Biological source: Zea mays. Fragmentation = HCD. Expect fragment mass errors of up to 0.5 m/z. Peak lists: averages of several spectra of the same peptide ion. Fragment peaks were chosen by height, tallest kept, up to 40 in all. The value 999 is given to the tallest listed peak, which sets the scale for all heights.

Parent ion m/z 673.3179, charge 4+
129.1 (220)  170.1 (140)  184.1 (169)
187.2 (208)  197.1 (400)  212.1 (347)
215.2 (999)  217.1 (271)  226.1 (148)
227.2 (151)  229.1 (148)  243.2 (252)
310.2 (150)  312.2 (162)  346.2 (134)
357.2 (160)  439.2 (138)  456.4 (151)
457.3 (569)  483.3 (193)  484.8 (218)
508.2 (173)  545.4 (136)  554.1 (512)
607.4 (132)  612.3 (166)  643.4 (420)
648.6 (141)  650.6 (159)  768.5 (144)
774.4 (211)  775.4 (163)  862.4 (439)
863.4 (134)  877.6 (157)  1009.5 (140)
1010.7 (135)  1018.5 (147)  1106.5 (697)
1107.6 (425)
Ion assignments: 129.1 = y1-H2O+, 215.2 = a2+, 243.2 = b2+, 346.2 = y3+, 439.2 = b4-H2O+, 457.3 = b4+, 483.3 = y4+, 554.1 = y9++, 612.3 = y5+, 775.4 = y6+, 862.4 = y7+, 863.4 = y7+ isotope, 877.6 = y15++, 1009.5 = y8+, 1106.5 = y9+, 1107.6 = y9+ isotope
Top candidate: EIITDPST(ph)PKPNPNPFSYEHQAK
Match confidence: possible, 60%
Competing matches: EIITDPS(ph)TPKPNPNPFSYEHQAK, unlikely, 35%; EIIT(ph)DPSTPKPNPNPFSYEHQAK, unlikely, 5%
The site of the modification is ambiguous.